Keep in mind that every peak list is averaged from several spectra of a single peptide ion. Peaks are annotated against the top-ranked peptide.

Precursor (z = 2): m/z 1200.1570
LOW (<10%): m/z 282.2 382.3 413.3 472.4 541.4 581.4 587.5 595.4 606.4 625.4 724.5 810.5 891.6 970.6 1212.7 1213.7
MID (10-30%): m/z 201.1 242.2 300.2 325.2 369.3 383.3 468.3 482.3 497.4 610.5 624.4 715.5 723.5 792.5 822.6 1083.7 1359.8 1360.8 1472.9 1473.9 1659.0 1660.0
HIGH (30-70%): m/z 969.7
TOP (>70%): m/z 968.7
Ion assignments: {"472.4": "y4", "587.5": "y5", "715.5": "y6", "968.7": "y9", "1083.7": "y10", "1212.7": "y11", "1359.8": "y12", "1472.9": "y13", "1659.0": "y15", "201.1": "b2", "300.2": "b3", "413.3": "b4", "541.4": "b5", "282.2": "b3-H2O", "624.4": "b6-H2O", "723.5": "b7-H2O", "810.5": "b8-H2O", "969.7": "y9 isotope", "1213.7": "y11 isotope", "1360.8": "y12 isotope", "1473.9": "y13 isotope", "1660.0": "y15 isotope"}
Proposed peptides:
#1 EAVLQTVSVIFEDPGVQDLLVK, 99%
Molecular formula: C109H179N25O35

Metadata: The origin of the sample is Zea mays. The experiment used HCD for fragmentation. Expect fragment mass errors of up to 0.5 m/z.